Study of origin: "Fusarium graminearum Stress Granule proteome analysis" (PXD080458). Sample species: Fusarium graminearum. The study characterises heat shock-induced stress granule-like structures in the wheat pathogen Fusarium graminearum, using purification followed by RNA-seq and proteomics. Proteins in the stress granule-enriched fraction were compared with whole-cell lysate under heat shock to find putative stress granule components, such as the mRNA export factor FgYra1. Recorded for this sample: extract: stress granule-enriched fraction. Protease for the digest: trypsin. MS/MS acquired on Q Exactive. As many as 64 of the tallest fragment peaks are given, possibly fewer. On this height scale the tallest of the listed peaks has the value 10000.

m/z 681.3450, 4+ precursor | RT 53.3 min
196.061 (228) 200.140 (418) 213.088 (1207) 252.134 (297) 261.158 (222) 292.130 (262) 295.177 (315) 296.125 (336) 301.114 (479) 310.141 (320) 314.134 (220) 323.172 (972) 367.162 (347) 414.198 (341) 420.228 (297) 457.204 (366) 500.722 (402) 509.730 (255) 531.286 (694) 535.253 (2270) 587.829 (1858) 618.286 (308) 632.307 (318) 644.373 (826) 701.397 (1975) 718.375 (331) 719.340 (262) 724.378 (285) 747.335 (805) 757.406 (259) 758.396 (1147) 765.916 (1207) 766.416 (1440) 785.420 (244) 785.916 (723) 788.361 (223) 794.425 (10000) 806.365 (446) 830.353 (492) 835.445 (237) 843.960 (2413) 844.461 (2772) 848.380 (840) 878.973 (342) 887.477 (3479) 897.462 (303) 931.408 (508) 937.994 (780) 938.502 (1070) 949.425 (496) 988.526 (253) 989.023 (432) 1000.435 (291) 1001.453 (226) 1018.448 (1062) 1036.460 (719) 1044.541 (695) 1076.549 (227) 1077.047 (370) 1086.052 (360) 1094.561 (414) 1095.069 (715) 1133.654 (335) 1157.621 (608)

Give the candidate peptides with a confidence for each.
DPPGPAPDTTSVGENIIFRPSVNWR (confidence 0.99)

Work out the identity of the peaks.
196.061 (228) [?] 200.140 (418) [?] 213.088 (1207) [b2] 252.134 (297) [int. PPG] 261.158 (222) [int. IF] 292.130 (262) [b3-H2O] 295.177 (315) [?] 296.125 (336) [int. PDT-H2O] 301.114 (479) [int. GEN] 310.141 (320) [b3] 314.134 (220) [int. PDT] 323.172 (972) [int. PGPA] 367.162 (347) [b4] 414.198 (341) [int. GENI] 420.228 (297) [int. PPGPA] 457.204 (366) [?] 500.722 (402) [?] 509.730 (255) [?] 531.286 (694) [y8++] 535.253 (2270) [b6] 587.829 (1858) [y9++] 618.286 (308) [?] 632.307 (318) [b7] 644.373 (826) [y10++] 701.397 (1975) [y11++] 718.375 (331) [?] 719.340 (262) [a8] 724.378 (285) [?] 747.335 (805) [b8] 757.406 (259) [y12-NH3++] 758.396 (1147) [y6] 765.916 (1207) [y12++] 766.416 (1440) [y12++ iso1] 785.420 (244) [y13-H2O++] 785.916 (723) [y13-NH3++] 788.361 (223) [?] 794.425 (10000) [y13++] 806.365 (446) [?] 830.353 (492) [?] 835.445 (237) [y14-NH3++] 843.960 (2413) [y14++] 844.461 (2772) [y14++ iso1] 848.380 (840) [b9] 878.973 (342) [?] 887.477 (3479) [y15++] 897.462 (303) [?] 931.408 (508) [?] 937.994 (780) [y16++] 938.502 (1070) [y16++ iso1] 949.425 (496) [b10] 988.526 (253) [y17++] 989.023 (432) [y17++ iso1] 1000.435 (291) [?] 1001.453 (226) [?] 1018.448 (1062) [b11-H2O] 1036.460 (719) [b11] 1044.541 (695) [y8-NH3] 1076.549 (227) [?] 1077.047 (370) [?] 1086.052 (360) [y19-NH3++] 1094.561 (414) [y19++] 1095.069 (715) [y19++ iso1] 1133.654 (335) [?] 1157.621 (608) [y9-NH3]

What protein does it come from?
Eukaryotic translation initiation factor 3 subunit G (TIF35, A0A2H3HAH5, Gibberella zeae), residues 87 to 111.

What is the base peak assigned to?
m/z 794.425 = y13++; the last 13 residues (GENIIFRPSVNWR), charge 2+.

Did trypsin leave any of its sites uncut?
There are none.

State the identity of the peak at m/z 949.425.
m/z: 949.425 | Ion: b10 | Description: the first 10 residues (DPPGPAPDTT), charge 1+